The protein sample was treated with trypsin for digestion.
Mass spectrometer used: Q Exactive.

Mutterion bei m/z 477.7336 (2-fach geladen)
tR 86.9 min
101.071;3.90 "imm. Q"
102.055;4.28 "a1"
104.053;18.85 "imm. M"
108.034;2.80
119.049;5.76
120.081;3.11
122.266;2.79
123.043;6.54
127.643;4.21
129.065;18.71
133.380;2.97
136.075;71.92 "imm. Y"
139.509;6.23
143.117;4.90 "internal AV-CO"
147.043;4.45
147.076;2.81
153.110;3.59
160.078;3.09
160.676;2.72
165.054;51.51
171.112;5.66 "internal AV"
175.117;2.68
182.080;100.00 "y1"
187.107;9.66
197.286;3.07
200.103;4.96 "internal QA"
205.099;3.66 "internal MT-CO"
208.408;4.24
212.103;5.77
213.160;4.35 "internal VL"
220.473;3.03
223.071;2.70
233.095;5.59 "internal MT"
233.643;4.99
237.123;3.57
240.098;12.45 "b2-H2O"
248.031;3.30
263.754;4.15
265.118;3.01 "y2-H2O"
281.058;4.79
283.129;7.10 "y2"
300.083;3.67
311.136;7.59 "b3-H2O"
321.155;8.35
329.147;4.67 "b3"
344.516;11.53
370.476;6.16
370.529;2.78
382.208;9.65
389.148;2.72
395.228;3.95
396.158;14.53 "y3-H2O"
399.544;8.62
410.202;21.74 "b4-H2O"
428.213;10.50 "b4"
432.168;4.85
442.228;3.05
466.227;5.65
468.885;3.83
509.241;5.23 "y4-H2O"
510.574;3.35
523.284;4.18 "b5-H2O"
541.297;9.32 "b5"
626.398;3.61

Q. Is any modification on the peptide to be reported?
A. Negative.

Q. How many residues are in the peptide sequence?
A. Residue count: 8.

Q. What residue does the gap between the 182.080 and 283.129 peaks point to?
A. For a gap of 101.049, the match is threonine (T), with residue mass 101.048.

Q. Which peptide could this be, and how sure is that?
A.
1) EQAVLMTY, very strong, 99%

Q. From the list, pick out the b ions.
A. b3, b4 and b5.